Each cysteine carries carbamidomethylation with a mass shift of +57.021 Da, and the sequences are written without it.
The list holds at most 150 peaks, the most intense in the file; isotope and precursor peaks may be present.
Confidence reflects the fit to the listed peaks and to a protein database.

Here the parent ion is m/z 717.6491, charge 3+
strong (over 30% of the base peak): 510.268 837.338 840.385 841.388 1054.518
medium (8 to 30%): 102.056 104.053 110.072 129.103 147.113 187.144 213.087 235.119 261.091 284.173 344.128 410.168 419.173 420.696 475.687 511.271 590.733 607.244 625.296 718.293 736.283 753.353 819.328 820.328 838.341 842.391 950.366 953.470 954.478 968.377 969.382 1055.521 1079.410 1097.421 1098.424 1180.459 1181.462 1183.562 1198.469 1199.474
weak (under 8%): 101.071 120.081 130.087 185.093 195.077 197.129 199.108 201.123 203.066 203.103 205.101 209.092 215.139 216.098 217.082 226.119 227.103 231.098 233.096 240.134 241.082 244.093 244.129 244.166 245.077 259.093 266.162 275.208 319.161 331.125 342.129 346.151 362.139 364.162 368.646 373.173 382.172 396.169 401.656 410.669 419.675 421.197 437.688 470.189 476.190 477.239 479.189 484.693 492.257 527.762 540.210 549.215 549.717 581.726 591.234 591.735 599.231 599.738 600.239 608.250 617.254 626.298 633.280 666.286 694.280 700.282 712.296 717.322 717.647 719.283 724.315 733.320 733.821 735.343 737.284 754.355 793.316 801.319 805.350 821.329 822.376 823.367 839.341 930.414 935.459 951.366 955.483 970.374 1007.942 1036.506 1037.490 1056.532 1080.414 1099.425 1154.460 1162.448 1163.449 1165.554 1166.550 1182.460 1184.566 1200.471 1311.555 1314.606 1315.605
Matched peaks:
147.11  y1 +K
284.17  y2 +H
510.27  y4 +PE
625.30  y5 +D
753.35  y6 +Q
840.39  y7 +S
420.70  y7^2
953.47  y8 +I
477.24  y8^2
1054.52  y9 +T
527.76  y9^2
1183.56  y10 +E
1314.61  y11 +M
235.12  b2 +HP
364.16  b3 +E
479.19  b4 +D
607.24  b5 +Q
368.65  b6^2 +E
837.34  b7 +T
419.17  b7^2
968.38  b8 +M
484.69  b8^2
1097.42  b9 +E
549.22  b9^2
1198.47  b10 +T
599.74  b10^2
1311.56  b11 +I
129.10  y1-H2O
130.09  y1-NH3
266.16  y2-H2O
492.26  y4-H2O
735.34  y6-H2O
822.38  y7-H2O
935.46  y8-H2O
1036.51  y9-H2O
1037.49  y9-NH3
1165.55  y10-H2O
346.15  b3-H2O
819.33  b7-H2O
410.17  b7-H2O^2
950.37  b8-H2O
475.69  b8-H2O^2
1079.41  b9-H2O
540.21  b9-H2O^2
1180.46  b10-H2O
590.73  b10-H2O^2
717.65  precursor^3
185.09  internal DP-CO
187.14  internal TI-CO
197.13  internal TI-H2O
199.11  internal PE-CO
201.12  internal IS
203.10  internal ET-CO
205.10  internal TM-CO
209.09  internal PE-H2O
213.09  internal DP
215.14  internal TI
216.10  internal SQ
217.08  internal ED-CO
227.10  internal PE
231.10  internal ET
233.10  internal TM
244.09  internal DQ
245.08  internal ED
261.09  internal ME
331.13  internal SQD
342.13  internal PED
344.13  internal ETM-H2O
362.14  internal ETM
470.19  internal PEDQ
599.23  internal PEDQE
700.28  internal PEDQET
101.07  imm. Q
102.06  imm. E
104.05  imm. M
110.07  imm. H
410.67  b7-H2O^2+i
419.68  b7^2+i
421.20  y7^2+i
476.19  b8-H2O^2+i
511.27  y4+i
549.72  b9^2+i
591.23  b10-H2O^2+i
591.74  b10-H2O^2+2i
600.24  b10^2+i
608.25  b5+i
626.30  y5+i
754.36  y6+i
820.33  b7-H2O+i
821.33  b7-H2O+2i
838.34  b7+i
839.34  b7+2i
841.39  y7+i
842.39  y7+2i
951.37  b8-H2O+i
954.48  y8+i
955.48  y8+2i
969.38  b8+i
1055.52  y9+i
1056.53  y9+2i
1080.41  b9-H2O+i
1098.42  b9+i
1099.43  b9+2i
1166.55  y10-H2O+i
1181.46  b10-H2O+i
1182.46  b10-H2O+2i
1184.57  y10+i
1199.47  b10+i
1200.47  b10+2i
1315.61  y11+i
Hits:
1. HPEDQETMETISQDPEHK, 99%
Explained intensity: 87%
Cleavages seen: 15 of 17
Source protein: tRNA (adenine(58)-N(1))-methyltransferase non-catalytic subunit TRM6 (TRMT6, Q9UJA5)
Position in protein: 314-331
Residues whose order the peaks leave open: H1-P2, P15-E16

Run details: The specimen is from Homo sapiens. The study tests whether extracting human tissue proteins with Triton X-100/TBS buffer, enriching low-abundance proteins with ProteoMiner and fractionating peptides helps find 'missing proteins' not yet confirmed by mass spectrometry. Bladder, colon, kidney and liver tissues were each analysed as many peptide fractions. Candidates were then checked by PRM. Fragmentation used: HCD.